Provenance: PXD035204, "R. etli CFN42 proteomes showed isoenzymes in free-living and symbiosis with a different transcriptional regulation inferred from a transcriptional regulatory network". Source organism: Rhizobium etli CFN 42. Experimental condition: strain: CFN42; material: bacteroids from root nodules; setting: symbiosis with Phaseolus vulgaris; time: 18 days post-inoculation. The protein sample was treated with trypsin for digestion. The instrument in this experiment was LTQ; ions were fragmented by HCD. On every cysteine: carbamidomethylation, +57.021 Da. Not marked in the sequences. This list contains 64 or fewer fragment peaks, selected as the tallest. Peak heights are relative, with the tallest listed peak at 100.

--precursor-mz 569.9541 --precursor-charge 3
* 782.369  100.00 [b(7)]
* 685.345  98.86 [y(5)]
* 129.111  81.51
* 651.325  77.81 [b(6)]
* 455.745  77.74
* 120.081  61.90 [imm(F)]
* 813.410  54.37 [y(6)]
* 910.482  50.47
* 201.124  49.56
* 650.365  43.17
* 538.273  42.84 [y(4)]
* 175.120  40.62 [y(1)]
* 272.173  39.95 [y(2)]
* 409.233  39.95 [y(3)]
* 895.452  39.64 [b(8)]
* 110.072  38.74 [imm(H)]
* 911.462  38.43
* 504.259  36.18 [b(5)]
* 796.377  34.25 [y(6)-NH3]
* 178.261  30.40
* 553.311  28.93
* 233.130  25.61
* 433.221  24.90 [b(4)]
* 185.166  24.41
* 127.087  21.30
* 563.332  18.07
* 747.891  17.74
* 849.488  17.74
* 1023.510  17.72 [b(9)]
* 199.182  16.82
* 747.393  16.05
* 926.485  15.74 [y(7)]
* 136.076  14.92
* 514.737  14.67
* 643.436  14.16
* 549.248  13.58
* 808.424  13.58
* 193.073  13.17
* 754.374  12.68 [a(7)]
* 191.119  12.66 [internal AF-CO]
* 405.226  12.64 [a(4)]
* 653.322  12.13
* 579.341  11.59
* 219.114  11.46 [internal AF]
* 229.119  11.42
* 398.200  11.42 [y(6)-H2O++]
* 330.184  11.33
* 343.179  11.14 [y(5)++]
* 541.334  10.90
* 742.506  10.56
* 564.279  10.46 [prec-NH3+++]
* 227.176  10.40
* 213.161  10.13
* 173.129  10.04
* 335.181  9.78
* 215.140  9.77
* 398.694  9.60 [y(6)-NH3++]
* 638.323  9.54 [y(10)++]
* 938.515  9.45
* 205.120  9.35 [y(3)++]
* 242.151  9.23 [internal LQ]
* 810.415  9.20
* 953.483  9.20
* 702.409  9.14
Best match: [-17.0265]-QALHAFMLQFEHPR (99%)
PTMs: cyclisation to pyroglutamate on the N-terminus
Bonds covered: 10 of 13
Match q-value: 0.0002
Residues whose order the peaks leave open: Q1-H4